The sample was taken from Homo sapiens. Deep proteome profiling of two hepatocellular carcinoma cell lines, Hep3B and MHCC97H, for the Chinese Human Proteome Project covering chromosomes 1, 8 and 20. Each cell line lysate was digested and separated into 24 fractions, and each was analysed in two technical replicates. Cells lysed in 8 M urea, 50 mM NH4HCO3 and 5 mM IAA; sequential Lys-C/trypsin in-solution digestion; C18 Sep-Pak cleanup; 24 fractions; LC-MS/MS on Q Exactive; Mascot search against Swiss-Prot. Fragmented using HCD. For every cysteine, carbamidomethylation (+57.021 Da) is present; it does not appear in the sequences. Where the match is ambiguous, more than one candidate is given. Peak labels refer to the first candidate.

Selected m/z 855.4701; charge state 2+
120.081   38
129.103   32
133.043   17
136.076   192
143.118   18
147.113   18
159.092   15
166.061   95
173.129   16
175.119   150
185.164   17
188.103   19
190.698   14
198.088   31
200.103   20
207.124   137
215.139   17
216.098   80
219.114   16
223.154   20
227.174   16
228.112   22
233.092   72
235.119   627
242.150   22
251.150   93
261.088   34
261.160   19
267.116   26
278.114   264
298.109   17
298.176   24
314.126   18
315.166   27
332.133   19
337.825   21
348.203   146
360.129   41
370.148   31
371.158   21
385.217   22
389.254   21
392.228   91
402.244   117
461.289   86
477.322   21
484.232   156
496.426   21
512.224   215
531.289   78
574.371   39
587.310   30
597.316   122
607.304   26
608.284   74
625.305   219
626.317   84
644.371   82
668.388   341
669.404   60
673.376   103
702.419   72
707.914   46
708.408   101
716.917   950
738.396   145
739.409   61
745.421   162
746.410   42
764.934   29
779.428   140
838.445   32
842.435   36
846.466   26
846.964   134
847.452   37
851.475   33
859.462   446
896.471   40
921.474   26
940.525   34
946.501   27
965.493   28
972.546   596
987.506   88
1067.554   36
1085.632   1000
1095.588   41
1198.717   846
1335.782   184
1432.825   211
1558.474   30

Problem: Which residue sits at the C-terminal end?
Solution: R, arginine.

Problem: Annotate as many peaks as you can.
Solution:
175.119,y1 +R
402.244,y3 +NL
531.289,y4 +E
644.371,y5 +L
745.421,y6 +T
859.462,y7 +N
972.546,y8 +L
1085.632,y9 +L
1198.717,y10 +L
1335.782,y11 +H
668.388,y11++
1432.825,y12 +P
716.917,y12++
278.114,b2 +YN
512.224,b4 +PH
625.305,b5 +L
738.396,b6 +L
851.475,b7 +L
385.217,y3-NH3
842.435,y7-NH3
707.914,y12-H2O++
708.408,y12-NH3++
764.934,y13-H2O++
261.088,b2-NH3
607.304,b5-H2O
608.284,b5-NH3
484.232,a4
597.316,a5
846.466,precursor-H2O++
846.964,precursor-NH3++
188.103,int(NT-CO)
198.088,int(NT-H2O)
207.124,int(PH-CO)
215.139,int(TL)
216.098,int(NT)
223.154,int(HL-CO)
227.174,int(LL)
235.119,int(PH)
251.150,int(HL)
348.203,int(PHL)
461.289,int(PHLL)
574.371,int(PHLLL)
136.076,imm(Y)

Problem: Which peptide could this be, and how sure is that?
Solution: YNPHLLLNTLENLR
Posterior probability: 99%

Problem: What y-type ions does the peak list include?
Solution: y1, y3, y4, y5, y6, y7, y8, y9, y10, y11 and y12.